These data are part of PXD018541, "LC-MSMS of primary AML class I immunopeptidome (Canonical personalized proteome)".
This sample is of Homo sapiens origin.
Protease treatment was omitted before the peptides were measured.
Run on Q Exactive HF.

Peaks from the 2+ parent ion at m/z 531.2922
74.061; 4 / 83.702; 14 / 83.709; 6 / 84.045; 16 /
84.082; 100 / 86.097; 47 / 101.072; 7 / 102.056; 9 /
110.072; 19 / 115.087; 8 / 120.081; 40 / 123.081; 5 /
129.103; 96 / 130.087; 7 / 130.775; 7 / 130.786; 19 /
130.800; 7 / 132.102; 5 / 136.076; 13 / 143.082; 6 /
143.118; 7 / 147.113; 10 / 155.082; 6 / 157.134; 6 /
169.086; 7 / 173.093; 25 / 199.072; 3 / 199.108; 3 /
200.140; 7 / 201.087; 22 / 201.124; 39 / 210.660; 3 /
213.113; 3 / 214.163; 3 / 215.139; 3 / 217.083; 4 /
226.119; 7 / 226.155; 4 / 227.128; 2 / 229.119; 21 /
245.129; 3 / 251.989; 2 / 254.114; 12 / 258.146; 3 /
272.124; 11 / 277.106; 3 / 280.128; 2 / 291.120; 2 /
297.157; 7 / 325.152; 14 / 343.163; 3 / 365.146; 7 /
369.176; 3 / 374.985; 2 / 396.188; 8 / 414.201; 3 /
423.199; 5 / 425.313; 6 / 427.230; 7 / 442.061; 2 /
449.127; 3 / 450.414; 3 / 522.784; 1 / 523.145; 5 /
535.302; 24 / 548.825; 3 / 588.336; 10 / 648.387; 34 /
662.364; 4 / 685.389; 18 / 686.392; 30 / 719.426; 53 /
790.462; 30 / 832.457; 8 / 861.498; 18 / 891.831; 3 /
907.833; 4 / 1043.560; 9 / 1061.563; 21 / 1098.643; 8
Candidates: {"EAAAALTRMK": "secure, 99%"}
Monoisotopic mass: 1060.5699 Da; Precursor error: -0.1 ppm; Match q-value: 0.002; Neutral mass: 1060.570 Da
Matched peaks:
immonium T	74.061
immonium E-H2O	84.045
immonium K-NH3	84.082
immonium L/I	86.097
a1	102.056
y1-H2O	129.103
y1-NH3	130.087
y1	147.113
a2	173.093
b2	201.087
b3-H2O	254.114
b3	272.124
b4-H2O	325.152
b4	343.163
b5-H2O	396.188
b5	414.201
precursor-NH3++	522.784
y4	535.302
y5	648.387
y6	719.426
y7	790.462
y8	861.498